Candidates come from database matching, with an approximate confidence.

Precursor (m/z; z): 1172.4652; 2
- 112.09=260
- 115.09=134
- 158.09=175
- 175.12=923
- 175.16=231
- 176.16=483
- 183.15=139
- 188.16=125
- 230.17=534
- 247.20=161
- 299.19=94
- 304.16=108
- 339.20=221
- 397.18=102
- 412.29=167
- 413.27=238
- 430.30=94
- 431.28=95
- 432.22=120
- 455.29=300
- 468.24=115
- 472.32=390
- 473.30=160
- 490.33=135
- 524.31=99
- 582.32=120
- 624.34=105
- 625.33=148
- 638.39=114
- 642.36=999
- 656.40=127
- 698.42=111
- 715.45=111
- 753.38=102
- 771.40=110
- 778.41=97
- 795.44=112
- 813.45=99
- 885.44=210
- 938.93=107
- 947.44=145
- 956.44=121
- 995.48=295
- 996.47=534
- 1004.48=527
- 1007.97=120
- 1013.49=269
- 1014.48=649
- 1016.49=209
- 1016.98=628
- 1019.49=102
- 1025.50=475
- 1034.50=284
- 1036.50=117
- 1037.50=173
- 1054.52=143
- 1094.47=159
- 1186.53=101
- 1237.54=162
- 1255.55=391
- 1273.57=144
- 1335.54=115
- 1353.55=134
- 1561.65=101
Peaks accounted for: 112.09 [imm(R-NH3)] | 158.09 [y1-NH3] | 175.12 [y1] | 230.17 [intact tag] | 304.16 [y2] | 339.20 [internal PIQ] | 432.22 [y3] | 455.29 [b2-H3PO4] | 468.24 [internal EPIQ] | 624.34 [y5-H2O] | 625.33 [y5-NH3] | 642.36 [y5] | 753.38 [y6-H2O] | 771.40 [y6] | 885.44 [y7] | 996.47 [y8-H2O] | 1014.48 [y8] | 1186.53 [y10] | 1255.55 [y11-H3PO4]
Interpretation: (+229.16)-S(+79.97)RS(+79.97)RDS(+79.97)GDENEPIQER - 0.50; else anything else - 0.50
Precursor neutral mass: 2342.916 Da

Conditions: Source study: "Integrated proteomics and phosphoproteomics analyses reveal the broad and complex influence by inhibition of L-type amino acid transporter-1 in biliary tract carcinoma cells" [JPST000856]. Sample from Homo sapiens. The sample: strain: KKU-100; material: biliary tract cancer cells; extract: IMAC phosphopeptide enrichment. Cleaved with trypsin. Instrument = Q Exactive.